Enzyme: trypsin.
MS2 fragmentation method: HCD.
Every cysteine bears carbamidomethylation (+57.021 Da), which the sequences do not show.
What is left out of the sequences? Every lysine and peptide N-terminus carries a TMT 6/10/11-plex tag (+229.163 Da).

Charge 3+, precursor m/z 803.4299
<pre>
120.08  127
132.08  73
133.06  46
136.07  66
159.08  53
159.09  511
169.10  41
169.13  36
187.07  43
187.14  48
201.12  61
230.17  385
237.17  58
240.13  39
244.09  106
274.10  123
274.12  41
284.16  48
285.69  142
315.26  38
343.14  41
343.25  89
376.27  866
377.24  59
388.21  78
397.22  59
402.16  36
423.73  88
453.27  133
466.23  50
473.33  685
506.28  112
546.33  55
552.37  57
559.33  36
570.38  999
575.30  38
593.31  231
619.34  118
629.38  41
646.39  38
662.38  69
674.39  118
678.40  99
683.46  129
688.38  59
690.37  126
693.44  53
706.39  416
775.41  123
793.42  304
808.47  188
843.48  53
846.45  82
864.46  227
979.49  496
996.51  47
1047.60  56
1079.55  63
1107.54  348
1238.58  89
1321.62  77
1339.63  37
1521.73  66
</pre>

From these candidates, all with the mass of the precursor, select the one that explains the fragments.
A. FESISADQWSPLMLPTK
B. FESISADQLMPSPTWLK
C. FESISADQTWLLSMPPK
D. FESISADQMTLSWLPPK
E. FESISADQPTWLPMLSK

D fits best.

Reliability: 99%
Ions assigned: 120.08 = F immonium, 159.08 = int SA, 159.09 = W immonium, 187.07 = int AD, 201.12 = int SI, 230.17 = intact tag, 237.17 = y2++, 244.09 = int DQ, 274.10 = int SAD, 274.12 = int SW, 285.69 = y3++, 376.27 = y1, 377.24 = b1, 402.16 = int SADQ, 473.33 = y2, 506.28 = b2, 552.37 = y3-H2O, 570.38 = y3, 575.30 = b3-H2O, 593.31 = b3, 678.40 = a4, 683.46 = y4, 688.38 = b4-H2O, 706.39 = b4, 775.41 = b5-H2O, 793.42 = b5, 846.45 = b6-H2O, 864.46 = b6, 979.49 = b7, 1079.55 = a8, 1107.54 = b8, 1238.58 = b9, 1321.62 = b10-H2O, 1339.63 = b10, 1521.73 = b12-H2O